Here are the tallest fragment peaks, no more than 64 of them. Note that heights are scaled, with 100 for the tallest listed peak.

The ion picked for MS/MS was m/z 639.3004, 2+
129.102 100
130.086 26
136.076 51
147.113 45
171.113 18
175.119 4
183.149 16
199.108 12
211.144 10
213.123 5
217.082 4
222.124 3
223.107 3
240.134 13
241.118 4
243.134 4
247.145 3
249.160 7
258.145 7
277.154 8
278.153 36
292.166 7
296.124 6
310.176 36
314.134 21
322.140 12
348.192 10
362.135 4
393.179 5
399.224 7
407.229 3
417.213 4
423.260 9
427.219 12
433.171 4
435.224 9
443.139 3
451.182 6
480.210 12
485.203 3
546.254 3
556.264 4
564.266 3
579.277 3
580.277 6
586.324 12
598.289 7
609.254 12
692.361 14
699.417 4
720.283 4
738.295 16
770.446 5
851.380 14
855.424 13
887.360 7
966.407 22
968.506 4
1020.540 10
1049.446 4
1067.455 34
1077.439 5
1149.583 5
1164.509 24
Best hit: LPTDIEESDMK (prob. 0.99)
Chemical formula: C53H88N12O22S
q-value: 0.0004
Observed mass: 1276.586 Da
Marked peaks: y1-H2O (129.102); y1-NH3 (130.086); y1 (147.113); a2 (183.149); b2 (211.144); y2 (278.153); y5-H2O²⁺ (296.124); int. PTD (314.134); y3 (393.179); a4 (399.224); b4 (427.219); y4 (480.210); int. PTDIE (556.264); y5 (609.254); y6-H2O (720.283); y6 (738.295); y7 (851.380); y8 (966.407); y9-H2O (1049.446); y9 (1067.455); y10 (1164.509)

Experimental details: The study covers Spodoptera frugiperda and Trichoplusia ni. Experimental condition: strain: Sf21; material: cells; extract: tryptic peptides, high pH reversed-phase prefractionated; method: MaxQuant Andromeda peak list, HCD FTMS. Protease: trypsin. Peaks come from MaxQuant's processed lists, in which most multiply charged fragments are given as 1+.